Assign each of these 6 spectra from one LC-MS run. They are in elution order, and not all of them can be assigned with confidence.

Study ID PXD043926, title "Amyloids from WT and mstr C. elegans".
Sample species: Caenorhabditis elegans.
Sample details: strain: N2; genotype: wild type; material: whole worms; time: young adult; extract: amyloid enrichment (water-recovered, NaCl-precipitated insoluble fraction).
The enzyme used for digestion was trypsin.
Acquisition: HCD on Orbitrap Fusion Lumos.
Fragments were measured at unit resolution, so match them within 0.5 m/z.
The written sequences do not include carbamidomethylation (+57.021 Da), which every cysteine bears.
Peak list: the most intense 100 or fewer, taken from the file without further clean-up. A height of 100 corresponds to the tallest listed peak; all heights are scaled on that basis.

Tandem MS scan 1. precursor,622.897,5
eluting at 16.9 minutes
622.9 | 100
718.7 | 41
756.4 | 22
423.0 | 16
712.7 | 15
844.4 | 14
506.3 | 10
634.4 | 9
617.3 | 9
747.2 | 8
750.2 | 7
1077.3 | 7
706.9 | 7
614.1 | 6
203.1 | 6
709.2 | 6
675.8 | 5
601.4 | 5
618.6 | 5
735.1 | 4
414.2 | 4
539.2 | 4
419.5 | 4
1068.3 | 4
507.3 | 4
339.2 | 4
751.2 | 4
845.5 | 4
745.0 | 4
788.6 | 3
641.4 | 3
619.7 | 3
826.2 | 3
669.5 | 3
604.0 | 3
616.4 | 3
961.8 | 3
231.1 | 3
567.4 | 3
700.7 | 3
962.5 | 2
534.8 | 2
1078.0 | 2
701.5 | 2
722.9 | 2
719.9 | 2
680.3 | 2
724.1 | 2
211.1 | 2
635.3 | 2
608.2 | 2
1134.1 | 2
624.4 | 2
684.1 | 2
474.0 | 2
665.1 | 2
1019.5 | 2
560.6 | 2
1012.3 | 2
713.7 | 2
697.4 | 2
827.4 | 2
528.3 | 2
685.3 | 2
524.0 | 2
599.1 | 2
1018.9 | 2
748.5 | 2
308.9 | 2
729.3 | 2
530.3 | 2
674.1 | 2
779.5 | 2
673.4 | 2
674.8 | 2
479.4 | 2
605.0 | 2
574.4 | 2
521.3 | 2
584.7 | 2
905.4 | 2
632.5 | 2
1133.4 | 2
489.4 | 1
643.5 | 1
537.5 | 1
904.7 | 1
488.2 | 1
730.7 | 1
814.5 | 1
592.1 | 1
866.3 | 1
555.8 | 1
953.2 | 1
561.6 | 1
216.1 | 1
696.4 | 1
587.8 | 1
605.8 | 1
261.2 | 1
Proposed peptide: MVDSKHPEYDHEKPDQSEIPLQSGTNK selected as M+1
Certainty: very strong, 98%
Neutral mass: 3109.449 Da (M+1 peak)
Interpreted peaks:
b18(3+) 718.7
b19(3+) 756.4
y8(2+) 423.0
b18-H2O(3+) or b18-NH3(3+) 712.7
y8 844.4
y5 506.3
y6 634.4
y6-NH3 617.3
y7 747.2
b18(2+) 1077.3
a2 203.1
y13(2+) 709.2
b12(2+) 735.1
y4 419.5
b18-H2O(2+) 1068.3
y5+i 507.3
y8+i 845.5
b20(3+) 788.6
b2 231.1
y6+i 635.3
y2 261.2

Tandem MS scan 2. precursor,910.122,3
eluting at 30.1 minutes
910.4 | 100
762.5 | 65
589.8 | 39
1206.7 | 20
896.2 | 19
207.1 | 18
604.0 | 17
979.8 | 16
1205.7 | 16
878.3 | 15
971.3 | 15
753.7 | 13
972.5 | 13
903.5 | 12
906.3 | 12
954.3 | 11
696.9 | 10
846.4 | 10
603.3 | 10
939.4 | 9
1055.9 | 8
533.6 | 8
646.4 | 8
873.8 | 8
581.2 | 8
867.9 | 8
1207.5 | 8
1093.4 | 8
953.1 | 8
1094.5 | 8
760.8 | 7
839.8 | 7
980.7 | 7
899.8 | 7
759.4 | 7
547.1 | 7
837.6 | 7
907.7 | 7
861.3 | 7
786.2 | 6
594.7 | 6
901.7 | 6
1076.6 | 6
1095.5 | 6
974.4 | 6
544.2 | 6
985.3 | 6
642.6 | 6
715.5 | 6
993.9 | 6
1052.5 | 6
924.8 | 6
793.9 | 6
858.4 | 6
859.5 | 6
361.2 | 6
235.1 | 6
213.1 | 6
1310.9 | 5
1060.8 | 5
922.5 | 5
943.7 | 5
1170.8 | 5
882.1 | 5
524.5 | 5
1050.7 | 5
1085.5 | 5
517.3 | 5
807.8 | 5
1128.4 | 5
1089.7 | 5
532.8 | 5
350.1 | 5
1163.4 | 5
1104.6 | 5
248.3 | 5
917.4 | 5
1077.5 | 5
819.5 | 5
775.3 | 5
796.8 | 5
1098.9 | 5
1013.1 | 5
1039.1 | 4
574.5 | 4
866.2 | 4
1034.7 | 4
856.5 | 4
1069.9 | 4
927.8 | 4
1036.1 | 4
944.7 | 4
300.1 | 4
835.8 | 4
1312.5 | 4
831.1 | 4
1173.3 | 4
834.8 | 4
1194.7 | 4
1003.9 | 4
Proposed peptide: AYDSKKNVWIPDSEDGYIEGVITK selected as M+1
Certainty: very strong, 98%
Neutral mass: 2727.344 Da (M+1 peak)
Interpreted peaks:
y11-NH3 1206.7
a2 207.1
b10 1205.7
b16(2+) 903.5
y6 646.4
y11-NH3+i 1207.5
y7 759.4
y10-H2O 1076.6
b17(2+) 985.3
y3 361.2
b2 235.1
y12 1310.9
y8 922.5
y5 517.3
b3 350.1
y2 248.3
y10-H2O+i 1077.5

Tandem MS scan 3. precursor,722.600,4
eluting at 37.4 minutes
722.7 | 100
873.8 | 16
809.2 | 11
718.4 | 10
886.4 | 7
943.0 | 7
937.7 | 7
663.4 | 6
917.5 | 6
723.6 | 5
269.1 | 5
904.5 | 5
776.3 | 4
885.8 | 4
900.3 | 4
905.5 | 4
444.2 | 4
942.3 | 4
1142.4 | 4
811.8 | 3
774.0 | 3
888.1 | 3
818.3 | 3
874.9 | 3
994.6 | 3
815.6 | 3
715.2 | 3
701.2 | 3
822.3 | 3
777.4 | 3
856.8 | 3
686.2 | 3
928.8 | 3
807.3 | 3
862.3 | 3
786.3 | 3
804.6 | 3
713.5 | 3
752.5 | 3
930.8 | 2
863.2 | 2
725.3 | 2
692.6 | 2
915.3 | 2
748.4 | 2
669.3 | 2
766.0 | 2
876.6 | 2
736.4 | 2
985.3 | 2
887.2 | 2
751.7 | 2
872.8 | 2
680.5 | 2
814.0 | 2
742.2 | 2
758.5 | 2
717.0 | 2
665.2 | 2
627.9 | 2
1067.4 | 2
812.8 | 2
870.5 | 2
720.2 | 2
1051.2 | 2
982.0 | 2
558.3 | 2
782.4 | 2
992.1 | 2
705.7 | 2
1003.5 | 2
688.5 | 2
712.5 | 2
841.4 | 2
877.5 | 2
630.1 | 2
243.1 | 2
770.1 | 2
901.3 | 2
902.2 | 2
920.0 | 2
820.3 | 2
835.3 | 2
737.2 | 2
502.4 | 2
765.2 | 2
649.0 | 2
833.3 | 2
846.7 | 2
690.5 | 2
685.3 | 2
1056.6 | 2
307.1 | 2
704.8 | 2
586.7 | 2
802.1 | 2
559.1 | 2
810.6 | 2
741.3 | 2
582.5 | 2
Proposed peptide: HMGEMEANLEKLEEELVQINKNCK selected as M+1
Certainty: very strong, 98%
Neutral mass: 2886.371 Da (M+1 peak)
Interpreted peaks:
y22(3+) 873.8
y13(2+) 809.2
y15(2+) 937.7
y5 663.4
y23(3+) 917.5
b2 269.1
y7 904.5
y6 776.3
b8 900.3
b10 1142.4
b6 715.2
y6+i 777.4
b7 786.3
y12(2+) 752.5
b12(2+) 692.6
y17(2+) 1051.2
b17(2+) 992.1
y8 1003.5
b8+i 901.3
y2 307.1

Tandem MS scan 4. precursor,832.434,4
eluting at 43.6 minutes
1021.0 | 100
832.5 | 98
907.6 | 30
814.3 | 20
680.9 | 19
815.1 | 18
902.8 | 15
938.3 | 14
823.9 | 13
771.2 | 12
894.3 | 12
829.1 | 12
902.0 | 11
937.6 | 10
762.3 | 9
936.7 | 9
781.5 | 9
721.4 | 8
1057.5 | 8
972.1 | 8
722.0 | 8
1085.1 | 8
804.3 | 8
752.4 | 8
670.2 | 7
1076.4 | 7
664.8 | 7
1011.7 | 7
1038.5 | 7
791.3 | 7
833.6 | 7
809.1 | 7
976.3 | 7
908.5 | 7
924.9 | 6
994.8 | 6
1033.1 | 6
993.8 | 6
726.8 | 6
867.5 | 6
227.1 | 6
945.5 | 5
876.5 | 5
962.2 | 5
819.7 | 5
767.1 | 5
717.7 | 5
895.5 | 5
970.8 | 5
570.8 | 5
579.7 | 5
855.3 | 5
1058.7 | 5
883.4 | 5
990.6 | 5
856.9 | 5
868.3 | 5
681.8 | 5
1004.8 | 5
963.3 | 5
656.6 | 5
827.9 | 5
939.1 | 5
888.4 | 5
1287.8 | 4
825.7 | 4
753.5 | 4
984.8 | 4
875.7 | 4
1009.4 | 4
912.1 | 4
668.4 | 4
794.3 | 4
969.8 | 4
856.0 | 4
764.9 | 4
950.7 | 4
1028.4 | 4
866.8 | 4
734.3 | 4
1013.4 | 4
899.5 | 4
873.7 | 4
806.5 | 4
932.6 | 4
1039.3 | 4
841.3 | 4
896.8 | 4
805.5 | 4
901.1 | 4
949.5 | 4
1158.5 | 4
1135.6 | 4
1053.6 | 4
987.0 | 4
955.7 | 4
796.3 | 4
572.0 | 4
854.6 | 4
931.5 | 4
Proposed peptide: MSALHQIIYTQPEWSVLSQIGNQLRQER selected as M+1
Certainty: strong, 95%
Neutral mass: 3325.707 Da (M+1 peak)
Interpreted peaks:
y17(2+) 1021.0
y15(2+) 907.6
y14(2+) 814.3
y17(3+) 680.9
y13(2+) 771.2
b8 894.3
y6 829.1
b7 781.5
y12(2+) 721.4
b9 1057.5
b8+i 895.5
b10 1158.5

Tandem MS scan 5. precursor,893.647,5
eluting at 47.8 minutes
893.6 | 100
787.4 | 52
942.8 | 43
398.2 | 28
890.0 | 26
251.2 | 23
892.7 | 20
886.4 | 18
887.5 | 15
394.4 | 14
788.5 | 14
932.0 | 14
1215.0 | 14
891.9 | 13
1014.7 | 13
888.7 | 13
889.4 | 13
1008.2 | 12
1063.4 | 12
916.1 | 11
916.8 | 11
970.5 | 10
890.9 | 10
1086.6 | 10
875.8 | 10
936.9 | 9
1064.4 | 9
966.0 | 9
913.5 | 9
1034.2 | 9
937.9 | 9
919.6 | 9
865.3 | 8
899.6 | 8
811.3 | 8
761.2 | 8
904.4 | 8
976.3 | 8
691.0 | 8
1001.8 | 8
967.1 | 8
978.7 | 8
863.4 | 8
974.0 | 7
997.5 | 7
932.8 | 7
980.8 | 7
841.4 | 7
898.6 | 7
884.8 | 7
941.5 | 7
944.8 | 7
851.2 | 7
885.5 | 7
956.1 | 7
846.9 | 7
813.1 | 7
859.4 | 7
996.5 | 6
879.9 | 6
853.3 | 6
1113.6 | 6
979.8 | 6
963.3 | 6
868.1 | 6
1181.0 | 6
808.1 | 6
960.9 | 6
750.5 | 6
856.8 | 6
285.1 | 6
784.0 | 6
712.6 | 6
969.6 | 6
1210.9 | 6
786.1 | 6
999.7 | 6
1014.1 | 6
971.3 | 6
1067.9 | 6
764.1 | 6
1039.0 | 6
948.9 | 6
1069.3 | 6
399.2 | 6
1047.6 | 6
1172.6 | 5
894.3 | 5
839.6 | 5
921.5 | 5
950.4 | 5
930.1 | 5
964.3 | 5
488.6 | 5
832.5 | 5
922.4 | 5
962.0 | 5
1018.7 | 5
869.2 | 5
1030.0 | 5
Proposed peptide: IHFPLAAYTPLISAEKAYHEALSVSDITNSCFEPANQMVK selected as M+1
Certainty: strong, 85%
Neutral mass: 4463.199 Da (M+1 peak)
Interpreted peaks:
y7 787.4
b26(3+) 942.8
b3 398.2
precursor-H2O(5+) 890.0
b2 251.2
y7+i 788.5
y9 1063.4
y9+i 1064.4
b8 913.5
b7 750.5
b3+i 399.2

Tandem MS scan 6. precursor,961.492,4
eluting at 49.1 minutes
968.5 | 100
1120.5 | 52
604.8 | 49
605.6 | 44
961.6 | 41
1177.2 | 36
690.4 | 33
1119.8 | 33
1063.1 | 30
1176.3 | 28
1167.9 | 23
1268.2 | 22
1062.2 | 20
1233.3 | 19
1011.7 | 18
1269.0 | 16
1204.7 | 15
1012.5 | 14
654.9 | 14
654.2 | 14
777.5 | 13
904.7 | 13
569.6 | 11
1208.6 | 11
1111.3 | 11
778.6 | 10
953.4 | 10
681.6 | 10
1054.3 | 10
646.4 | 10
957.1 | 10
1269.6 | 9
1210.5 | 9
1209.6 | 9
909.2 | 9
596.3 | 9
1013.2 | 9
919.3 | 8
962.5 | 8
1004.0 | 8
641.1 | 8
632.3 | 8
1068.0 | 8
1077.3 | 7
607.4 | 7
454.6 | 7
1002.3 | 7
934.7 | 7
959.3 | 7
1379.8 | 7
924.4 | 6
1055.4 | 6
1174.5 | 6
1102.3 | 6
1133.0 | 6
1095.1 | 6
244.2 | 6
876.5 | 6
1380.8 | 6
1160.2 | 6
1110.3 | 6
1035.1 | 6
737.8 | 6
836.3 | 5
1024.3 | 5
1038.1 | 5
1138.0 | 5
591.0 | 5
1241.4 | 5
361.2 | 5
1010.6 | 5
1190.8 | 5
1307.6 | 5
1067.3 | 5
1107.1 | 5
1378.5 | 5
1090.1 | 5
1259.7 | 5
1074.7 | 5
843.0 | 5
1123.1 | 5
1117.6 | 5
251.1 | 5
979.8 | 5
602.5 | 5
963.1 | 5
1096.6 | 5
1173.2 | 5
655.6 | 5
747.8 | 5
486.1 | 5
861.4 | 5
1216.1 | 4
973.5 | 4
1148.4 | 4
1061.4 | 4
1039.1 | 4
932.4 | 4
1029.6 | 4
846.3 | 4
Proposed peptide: HLQEVGLMDNAVALIDTSPSSNEGYVVNFLVREPK selected as M+1
Certainty: weak, 60%
Alternatives: HLQEVGLMDNAVALIDTSPSSNEGYVVN(+0.98)FLVREPK - very weak, 20%; HLQEVGLMDNAVALIDTSPSSN(+0.98)EGYVVNFLVREPK - very weak, 10%
A deamidated peptide is hard to tell from a heavier isotope of the unmodified one.
Neutral mass: 3841.939 Da (M+1 peak)
Interpreted peaks, taking the likeliest candidate:
b10-NH3 1120.5
b11(2+) 604.8
y20(2+) 1119.8
y21(2+) 1176.3
y23(2+) 1268.2
y19(2+) 1062.2
y18(2+) 1011.7
b12(2+) 654.2
b7 777.5
b10(2+) 569.6
b11 1208.6
b6-H2O 646.4
b11+i 1209.6
b5 607.4
y2 244.2
b3-H2O 361.2
b12 1307.6
b21(2+) 1090.1
b2 251.1